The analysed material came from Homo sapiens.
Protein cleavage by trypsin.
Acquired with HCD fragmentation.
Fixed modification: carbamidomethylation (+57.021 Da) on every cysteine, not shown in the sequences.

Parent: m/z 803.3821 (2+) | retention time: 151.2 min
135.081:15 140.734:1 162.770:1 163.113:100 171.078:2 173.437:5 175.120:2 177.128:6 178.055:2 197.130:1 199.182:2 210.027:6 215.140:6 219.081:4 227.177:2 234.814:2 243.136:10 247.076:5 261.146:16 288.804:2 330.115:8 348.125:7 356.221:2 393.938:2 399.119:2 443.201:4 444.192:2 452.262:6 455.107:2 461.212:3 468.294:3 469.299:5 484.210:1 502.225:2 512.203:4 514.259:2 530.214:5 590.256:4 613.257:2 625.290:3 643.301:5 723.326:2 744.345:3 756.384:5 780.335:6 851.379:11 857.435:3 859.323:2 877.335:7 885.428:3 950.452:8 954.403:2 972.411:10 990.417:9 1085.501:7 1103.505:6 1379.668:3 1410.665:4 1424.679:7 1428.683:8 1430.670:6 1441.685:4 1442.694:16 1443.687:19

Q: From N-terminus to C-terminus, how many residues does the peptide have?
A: Length: 14 residues.

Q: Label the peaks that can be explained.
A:
261.146 y2 +IE
247.076 b2 +DM
348.125 b3 +T
461.212 b4 +L
590.256 b5 +E
877.335 b8 +GDD
990.417 b9 +L
1103.505 b10 +I
243.136 y2-H2O
330.115 b3-H2O
443.201 b4-H2O
859.323 b8-H2O
972.411 b9-H2O
1085.501 b10-H2O
219.081 a2
356.221 int. ILE

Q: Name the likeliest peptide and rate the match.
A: DMTLEGDDLILEIE
Confidence: 99%
Alternatives: none

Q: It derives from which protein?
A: Pyruvate carboxylase, mitochondrial (PC, P11498), residues 1165 to 1178.

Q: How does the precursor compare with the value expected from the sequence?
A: The computed m/z is 803.3818; the error is therefore +0.3 ppm.

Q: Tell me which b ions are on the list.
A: b2, b3, b4, b5, b8, b9 and b10.

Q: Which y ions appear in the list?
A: y2.